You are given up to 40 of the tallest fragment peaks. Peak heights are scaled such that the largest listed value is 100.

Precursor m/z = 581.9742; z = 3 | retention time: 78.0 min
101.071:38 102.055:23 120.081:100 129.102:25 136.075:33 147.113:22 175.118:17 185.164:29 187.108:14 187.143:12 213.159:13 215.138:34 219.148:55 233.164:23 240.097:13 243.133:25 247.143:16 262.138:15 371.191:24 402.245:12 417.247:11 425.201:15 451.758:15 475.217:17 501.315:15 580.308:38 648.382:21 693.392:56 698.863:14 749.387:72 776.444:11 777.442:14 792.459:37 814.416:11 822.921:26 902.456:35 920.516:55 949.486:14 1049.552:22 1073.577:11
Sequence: VFTGNRPSITFVYDK (99%)
Modified residues: none | Molecular formula: C81H122N20O23 | Mass error: +0.9 ppm | Bonds covered: 7 of 14 | Order not shown by the fragments: G4-T10, F11-V12
Annotation: 120.081 immonium F; 129.102 y1-H2O; 136.075 immonium Y; 147.113 y1; 219.148 a2; 247.143 b2; 262.138 y2; 425.201 y3; 698.863 y12++; 749.387 y13++; 822.921 y14++; 1073.577 b10
Likely co-fragmented peptide: IEQVIYLER (2+, m/z 581.83): 175.118 y1; 243.133 b2; 371.191 b3; 417.247 y3; 580.308 y4; 693.392 y5; 792.459 y6; 920.516 y7

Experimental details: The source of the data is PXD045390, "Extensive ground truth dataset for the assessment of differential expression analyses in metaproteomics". The sample was digested using trypsin. These are HCD spectra acquired on Orbitrap Exploris 480.